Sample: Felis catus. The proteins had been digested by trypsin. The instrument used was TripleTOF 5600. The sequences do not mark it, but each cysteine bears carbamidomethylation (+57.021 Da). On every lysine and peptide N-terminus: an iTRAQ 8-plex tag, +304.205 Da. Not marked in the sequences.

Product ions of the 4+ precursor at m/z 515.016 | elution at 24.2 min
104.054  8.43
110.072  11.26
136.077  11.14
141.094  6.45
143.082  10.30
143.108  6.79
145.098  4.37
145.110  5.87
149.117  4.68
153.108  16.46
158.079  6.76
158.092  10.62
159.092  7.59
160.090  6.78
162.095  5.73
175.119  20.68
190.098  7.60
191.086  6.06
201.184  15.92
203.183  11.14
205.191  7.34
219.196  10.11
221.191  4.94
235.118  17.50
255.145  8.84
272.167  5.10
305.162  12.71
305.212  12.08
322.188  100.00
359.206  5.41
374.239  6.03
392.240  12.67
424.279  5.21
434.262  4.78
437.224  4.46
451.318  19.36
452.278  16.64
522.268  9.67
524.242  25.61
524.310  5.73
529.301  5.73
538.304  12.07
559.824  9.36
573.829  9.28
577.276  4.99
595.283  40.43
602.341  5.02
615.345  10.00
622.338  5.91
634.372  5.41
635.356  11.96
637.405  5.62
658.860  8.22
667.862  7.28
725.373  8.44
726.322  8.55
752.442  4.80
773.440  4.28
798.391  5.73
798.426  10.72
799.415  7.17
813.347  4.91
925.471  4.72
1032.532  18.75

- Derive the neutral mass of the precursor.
  Computed: 2056.035 Da. Method: (m/z − 1.00728) × 4.

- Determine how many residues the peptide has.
  It has 14 residues.

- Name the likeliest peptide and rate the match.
  FTQDTQPHYIYSPR, probability 0.99

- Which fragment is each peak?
  110.072 H immonium
136.077 Y immonium
158.092 y1-NH3
175.119 y1
255.145 y2-NH3
272.167 y2
305.212 whole tag
359.206 y3
424.279 a1
452.278 b1
522.268 y4
577.276 int. HYIY
635.356 y5
798.426 y6
1032.532 y8